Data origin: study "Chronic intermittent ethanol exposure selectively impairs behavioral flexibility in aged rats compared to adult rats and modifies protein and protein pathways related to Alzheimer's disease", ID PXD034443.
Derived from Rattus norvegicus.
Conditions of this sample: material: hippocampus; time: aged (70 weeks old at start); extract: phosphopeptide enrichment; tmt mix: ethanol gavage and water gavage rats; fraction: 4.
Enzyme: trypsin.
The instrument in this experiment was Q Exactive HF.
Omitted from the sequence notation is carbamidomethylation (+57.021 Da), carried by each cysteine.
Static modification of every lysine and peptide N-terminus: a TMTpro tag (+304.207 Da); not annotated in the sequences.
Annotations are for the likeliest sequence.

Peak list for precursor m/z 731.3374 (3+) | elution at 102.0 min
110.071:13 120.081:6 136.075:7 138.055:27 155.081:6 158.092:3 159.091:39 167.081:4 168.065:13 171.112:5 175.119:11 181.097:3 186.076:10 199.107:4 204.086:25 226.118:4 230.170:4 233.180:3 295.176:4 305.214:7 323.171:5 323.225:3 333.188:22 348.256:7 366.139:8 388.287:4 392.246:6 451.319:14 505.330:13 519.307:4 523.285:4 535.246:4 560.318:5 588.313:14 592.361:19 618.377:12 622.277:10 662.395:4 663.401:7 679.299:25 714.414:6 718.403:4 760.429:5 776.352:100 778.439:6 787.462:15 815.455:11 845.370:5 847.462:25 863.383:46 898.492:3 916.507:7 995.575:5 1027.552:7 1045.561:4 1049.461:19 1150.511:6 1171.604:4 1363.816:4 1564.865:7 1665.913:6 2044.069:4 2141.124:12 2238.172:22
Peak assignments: internal PG = 155.081; y1-NH3+ = 158.092; imm. W = 159.091; internal PT-CO = 171.112; y1+ = 175.119; internal PT-H2O = 181.097; internal PT = 199.107; intact tag = 305.214; y3+ = 333.188; b1+ = 392.246; b2+ = 505.330; y5+ = 535.246; b3+ = 592.361; y6+ = 622.277; y7+ = 679.299; b4-H2O+ = 760.429; y8+ = 776.352; b4+ = 778.439; y9-H2O+ = 845.370; b5-H3PO4+ = 847.462; y9+ = 863.383; b7-H3PO4+ = 1045.561; y10+ = 1049.461; y11+ = 1150.511
Call: SISWS(+79.97)PTWSPGSSDTGR - near certain, 99%
Mods: phosphorylation on S5
Calculated mass: 2190.9908 Da
Matched intensity: 55%
Cleavages seen: 13 of 16